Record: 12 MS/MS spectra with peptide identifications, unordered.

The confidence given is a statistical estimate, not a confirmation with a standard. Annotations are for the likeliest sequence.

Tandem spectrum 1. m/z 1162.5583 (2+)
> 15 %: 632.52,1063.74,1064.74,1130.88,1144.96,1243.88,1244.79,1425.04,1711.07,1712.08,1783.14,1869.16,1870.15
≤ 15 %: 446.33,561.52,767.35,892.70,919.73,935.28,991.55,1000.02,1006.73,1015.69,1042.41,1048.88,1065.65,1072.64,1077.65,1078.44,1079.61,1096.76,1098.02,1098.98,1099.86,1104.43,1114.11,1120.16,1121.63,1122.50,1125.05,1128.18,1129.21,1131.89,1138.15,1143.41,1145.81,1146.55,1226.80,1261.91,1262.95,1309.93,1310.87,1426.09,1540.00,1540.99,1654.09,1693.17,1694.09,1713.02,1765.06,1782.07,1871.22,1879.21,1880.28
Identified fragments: 561.52 (y_5+); 632.52 (y_6+); 892.70 (y_8+); 935.28 (y_18++); 1006.73 (y_9+); 1015.69 (b_11+); 1042.41 (y_20++); 1063.74 (y_10+); 1064.74 (y_10+ 13C); 1077.65 (y_21++); 1243.88 (b_13-H2O+); 1261.91 (b_13+); 1309.93 (y_12+); 1310.87 (y_12+ 13C); 1425.04 (y_13+); 1426.09 (y_13+ 13C); 1540.00 (y_14+); 1540.99 (y_14+ 13C); 1654.09 (y_15+); 1693.17 (b_17+); 1694.09 (b_17+ 13C); 1711.07 (y_16+); 1712.08 (y_16+ 13C); 1765.06 (y_17-NH3+); 1782.07 (y_17+); 1869.16 (y_18+); 1870.15 (y_18+ 13C); 1879.21 (b_19+); 1880.28 (b_19+ 13C)
Peptide matches:
- AVATISAGNDDFVGNM(ox)IADAIDK | 99%
Neutral mass: 2323.102 Da

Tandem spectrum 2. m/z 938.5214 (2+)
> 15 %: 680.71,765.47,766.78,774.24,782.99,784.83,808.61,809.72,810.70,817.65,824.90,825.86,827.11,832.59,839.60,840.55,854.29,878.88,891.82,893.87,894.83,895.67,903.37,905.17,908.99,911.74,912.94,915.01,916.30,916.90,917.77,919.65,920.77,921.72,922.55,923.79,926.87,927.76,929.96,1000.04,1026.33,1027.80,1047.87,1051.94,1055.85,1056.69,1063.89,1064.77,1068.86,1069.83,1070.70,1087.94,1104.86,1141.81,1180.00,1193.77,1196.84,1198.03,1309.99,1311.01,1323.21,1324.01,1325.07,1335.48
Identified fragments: 680.71 (b_6+); 808.61 (b_7+); 809.72 (b_7+ 13C); 824.90 (y_15++); 929.96 (prec-H2O++); 1068.86 (y_10+); 1196.84 (y_11+); 1198.03 (y_11+ 13C); 1309.99 (y_12+); 1311.01 (y_12+ 13C); 1324.01 (b_12+); 1325.07 (b_12+ 13C)
Peptide matches:
- IDPQILQPVDGFPALPR | 90%
Neutral mass: 1875.028 Da

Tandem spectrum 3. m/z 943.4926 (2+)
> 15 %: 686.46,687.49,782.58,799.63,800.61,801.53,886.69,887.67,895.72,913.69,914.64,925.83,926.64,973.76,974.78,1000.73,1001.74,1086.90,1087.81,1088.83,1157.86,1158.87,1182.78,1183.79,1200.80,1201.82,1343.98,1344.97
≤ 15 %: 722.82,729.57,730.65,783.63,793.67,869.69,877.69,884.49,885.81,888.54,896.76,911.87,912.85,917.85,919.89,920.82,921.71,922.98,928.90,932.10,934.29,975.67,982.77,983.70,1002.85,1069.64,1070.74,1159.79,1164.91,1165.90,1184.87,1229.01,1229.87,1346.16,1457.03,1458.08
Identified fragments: 686.46 (y_6+); 687.49 (y_6+ 13C); 729.57 (b_8+); 730.65 (b_8+ 13C); 782.58 (b_9-H2O+); 783.63 (b_9-H2O+ 13C); 799.63 (y_7+); 869.69 (y_8-NH3+); 877.69 (y_17-H2O++); 886.69 (y_8+); 887.67 (y_8+ 13C); 895.72 (b_10-H2O+); 896.76 (b_10-H2O+ 13C); 913.69 (b_10+); 914.64 (b_10+ 13C); 973.76 (y_9+); 974.78 (y_9+ 13C); 982.77 (b_11-H2O+); 1000.73 (b_11+); 1001.74 (b_11+ 13C); 1069.64 (b_12-H2O+); 1070.74 (b_12-H2O+ 13C); 1086.90 (y_10+); 1157.86 (y_11+); 1158.87 (y_11+ 13C); 1182.78 (b_13-H2O+); 1183.79 (b_13-H2O+ 13C); 1200.80 (b_13+); 1201.82 (b_13+ 13C); 1229.01 (y_12+); 1229.87 (y_12+ 13C); 1343.98 (y_13+); 1344.97 (y_13+ 13C); 1457.03 (y_14+)
Peptide matches:
- GGDSLIDAAISSLPEEALK | 99%
Neutral mass: 1884.971 Da

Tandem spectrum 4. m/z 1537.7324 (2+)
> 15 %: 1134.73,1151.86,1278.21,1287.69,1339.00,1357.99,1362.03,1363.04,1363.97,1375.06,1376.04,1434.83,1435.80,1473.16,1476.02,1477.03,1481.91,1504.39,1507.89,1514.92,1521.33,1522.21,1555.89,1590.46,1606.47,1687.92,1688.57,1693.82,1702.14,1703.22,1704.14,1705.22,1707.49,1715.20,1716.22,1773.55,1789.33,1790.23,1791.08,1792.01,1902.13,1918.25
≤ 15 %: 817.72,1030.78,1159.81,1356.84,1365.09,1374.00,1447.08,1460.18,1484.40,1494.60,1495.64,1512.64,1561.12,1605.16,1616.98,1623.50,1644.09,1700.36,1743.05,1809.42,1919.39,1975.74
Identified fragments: 817.72 (y_8+); 1030.78 (b_10+); 1356.84 (b_13-NH3+); 1362.03 (y_12+); 1374.00 (b_13+); 1476.02 (y_13+); 1605.16 (y_14+); 1702.14 (y_15+); 1789.33 (y_16+)
Peptide matches:
- NEGFVEVLAAQQSPENPNWFQGTADAVR | 90%
Neutral mass: 3073.450 Da

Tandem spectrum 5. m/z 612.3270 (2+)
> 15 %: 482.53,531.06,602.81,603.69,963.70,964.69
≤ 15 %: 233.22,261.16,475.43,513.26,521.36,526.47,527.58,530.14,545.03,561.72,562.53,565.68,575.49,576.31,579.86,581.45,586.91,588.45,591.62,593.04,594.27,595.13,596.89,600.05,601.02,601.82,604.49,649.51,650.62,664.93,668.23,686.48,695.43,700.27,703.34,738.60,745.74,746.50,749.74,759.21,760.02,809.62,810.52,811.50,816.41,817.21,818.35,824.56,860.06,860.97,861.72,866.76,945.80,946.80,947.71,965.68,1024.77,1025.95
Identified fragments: 233.22 (a_2+); 261.16 (b_2+); 482.53 (y_8++); 521.36 (b_4+); 531.06 (y_9++); 575.49 (y_5+); 576.31 (y_5+ 13C); 603.69 (prec-H2O++); 649.51 (b_5+); 686.48 (y_6-NH3+); 703.34 (y_6+); 963.70 (y_8+); 964.69 (y_8+ 13C)
Peptide matches:
- YPPYQPIFAK | 98%
Neutral mass: 1222.639 Da

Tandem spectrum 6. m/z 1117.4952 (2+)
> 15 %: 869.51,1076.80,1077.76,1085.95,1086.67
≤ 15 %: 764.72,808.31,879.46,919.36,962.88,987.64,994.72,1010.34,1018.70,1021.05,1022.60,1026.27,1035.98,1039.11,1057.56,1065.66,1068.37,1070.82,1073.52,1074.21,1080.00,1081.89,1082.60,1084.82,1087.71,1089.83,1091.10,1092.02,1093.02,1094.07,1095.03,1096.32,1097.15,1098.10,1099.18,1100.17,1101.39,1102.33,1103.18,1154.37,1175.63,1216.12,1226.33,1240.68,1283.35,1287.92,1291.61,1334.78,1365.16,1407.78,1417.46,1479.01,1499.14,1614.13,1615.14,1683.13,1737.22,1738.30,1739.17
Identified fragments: 764.72 (y_6+); 879.46 (y_7+); 1010.34 (b_8+); 1240.68 (b_10+)
Peptide matches:
- LM(ox)YQWANSDDDDSRLNFK | 90%
Neutral mass: 2232.976 Da

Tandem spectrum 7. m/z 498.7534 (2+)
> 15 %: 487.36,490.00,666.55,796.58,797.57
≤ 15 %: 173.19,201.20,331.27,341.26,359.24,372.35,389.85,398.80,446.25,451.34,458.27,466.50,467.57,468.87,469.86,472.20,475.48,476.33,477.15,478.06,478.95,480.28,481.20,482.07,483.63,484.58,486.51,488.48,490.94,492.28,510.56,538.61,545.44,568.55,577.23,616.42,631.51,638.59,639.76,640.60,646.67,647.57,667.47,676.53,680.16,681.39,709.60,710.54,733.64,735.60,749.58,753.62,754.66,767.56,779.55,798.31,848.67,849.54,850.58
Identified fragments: 201.20 (b_2+); 359.24 (b_4+); 487.36 (b_5+); 490.00 (prec-H2O++); 510.56 (y_4+); 616.42 (b_6+); 638.59 (y_5+); 639.76 (y_5+ 13C); 709.60 (y_6+); 710.54 (y_6+ 13C); 796.58 (y_7+); 797.57 (y_7+ 13C); 850.58 (b_8+)
Peptide matches:
- SLSAQEYAK | 99%
Neutral mass: 995.492 Da

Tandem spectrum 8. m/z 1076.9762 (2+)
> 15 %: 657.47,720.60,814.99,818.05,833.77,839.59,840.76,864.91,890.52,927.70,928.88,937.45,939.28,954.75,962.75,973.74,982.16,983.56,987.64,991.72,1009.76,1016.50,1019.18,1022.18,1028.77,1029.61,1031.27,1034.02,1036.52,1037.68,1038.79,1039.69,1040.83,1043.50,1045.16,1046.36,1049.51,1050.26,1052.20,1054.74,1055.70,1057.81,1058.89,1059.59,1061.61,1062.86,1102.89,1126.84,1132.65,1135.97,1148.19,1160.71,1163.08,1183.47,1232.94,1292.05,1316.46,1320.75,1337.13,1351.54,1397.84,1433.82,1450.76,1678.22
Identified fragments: 720.60 (y_7+); 839.59 (y_16++); 890.52 (y_9+); 991.72 (y_10+); 1061.61 (b_10+); 1320.75 (b_13+)
Peptide matches:
- STATDPEDDETTGLGSNSTVR | 90%
Neutral mass: 2151.938 Da

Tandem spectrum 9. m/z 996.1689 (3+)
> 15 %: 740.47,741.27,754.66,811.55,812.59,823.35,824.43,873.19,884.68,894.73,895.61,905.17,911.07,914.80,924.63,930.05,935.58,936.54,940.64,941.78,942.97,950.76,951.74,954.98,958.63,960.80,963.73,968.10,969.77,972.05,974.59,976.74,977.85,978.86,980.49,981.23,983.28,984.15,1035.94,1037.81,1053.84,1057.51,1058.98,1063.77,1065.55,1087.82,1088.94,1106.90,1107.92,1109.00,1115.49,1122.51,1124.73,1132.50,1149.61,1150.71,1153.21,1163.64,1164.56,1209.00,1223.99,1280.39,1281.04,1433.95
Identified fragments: 740.47 (y_6+); 811.55 (y_7+); 940.64 (y_8+); 941.78 (y_8+ 13C); 950.76 (y_17++); 958.63 (b_18-H2O++); 974.59 (b_9+); 1053.84 (y_9+); 1087.82 (b_10+); 1088.94 (b_20++); 1223.99 (y_22++); 1280.39 (y_23++)
Peptide matches:
- NSIIIMTSNIGSQFILNSLEAGESYER | 90%
Neutral mass: 2985.485 Da

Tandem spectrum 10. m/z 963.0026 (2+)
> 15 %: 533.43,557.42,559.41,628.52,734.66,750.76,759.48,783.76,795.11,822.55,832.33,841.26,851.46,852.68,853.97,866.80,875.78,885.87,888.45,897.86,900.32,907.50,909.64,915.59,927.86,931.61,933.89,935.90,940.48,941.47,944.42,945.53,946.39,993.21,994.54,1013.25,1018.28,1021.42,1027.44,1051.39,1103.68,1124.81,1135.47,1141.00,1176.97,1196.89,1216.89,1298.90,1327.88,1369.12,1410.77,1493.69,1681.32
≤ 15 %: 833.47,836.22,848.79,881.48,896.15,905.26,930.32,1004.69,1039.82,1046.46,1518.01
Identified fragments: 557.42 (b_6+); 628.52 (b_7+); 822.55 (y_7+); 915.59 (b_10-H2O+); 1004.69 (b_11+); 1103.68 (b_12+); 1196.89 (y_11+); 1216.89 (b_13+); 1369.12 (y_13+); 1518.01 (b_16+)
Peptide matches:
- VDEGGVATGFAVLDSVYLL | 90%
Neutral mass: 1923.991 Da

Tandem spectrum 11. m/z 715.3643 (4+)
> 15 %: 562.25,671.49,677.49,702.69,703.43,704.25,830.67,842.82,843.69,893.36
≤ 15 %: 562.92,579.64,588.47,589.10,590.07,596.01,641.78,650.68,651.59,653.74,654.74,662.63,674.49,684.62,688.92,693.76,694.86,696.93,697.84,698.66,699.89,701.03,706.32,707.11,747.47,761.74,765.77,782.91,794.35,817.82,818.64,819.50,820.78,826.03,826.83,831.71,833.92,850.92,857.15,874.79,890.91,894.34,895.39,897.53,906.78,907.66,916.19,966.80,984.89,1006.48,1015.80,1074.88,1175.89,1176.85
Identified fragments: 562.25 (y_17+++ or y_11++); 588.47 (b_10++); 677.49 (y_20+++); 693.76 (b_13++); 794.35 (y_16++); 842.82 (y_17++); 893.36 (y_18++ or y_26-H2O+++)
Peptide matches:
- YQEKPALPFTPGGDFSGAVIEVGDHVK | 90%
Neutral mass: 2857.428 Da

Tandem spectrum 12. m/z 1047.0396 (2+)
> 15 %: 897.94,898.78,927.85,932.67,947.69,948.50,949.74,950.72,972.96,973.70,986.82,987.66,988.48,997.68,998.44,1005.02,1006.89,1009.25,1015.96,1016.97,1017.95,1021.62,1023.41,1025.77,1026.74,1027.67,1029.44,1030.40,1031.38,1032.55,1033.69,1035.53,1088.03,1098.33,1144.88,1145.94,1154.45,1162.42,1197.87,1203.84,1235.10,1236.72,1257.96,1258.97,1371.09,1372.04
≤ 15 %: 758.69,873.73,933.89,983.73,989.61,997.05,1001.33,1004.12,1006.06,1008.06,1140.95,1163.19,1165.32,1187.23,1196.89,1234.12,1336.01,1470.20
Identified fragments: 758.69 (y_7+); 873.73 (y_8+); 932.67 (b_9-NH3+); 973.70 (y_19++); 986.82 (y_9+); 1144.88 (y_11+); 1145.94 (y_11+ 13C); 1203.84 (b_12-NH3+); 1257.96 (y_12+); 1258.97 (y_12+ 13C); 1336.01 (b_13+); 1371.09 (y_13+); 1372.04 (y_13+ 13C); 1470.20 (y_14+)
Peptide matches:
- FSM(ox)NGAVLIGTLDGANVEIR | 90%
Neutral mass: 2092.065 Da

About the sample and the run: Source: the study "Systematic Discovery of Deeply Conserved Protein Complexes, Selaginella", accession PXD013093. The sample was sourced from Selaginella moellendorffii. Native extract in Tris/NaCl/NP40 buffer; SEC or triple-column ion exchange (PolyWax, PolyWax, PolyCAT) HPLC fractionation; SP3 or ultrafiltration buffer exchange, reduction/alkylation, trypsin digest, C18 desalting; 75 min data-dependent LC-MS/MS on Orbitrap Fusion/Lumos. Protease: trypsin. These spectra were measured on Orbitrap Fusion Lumos. Fragments were measured at unit resolution, so match them within 0.5 m/z.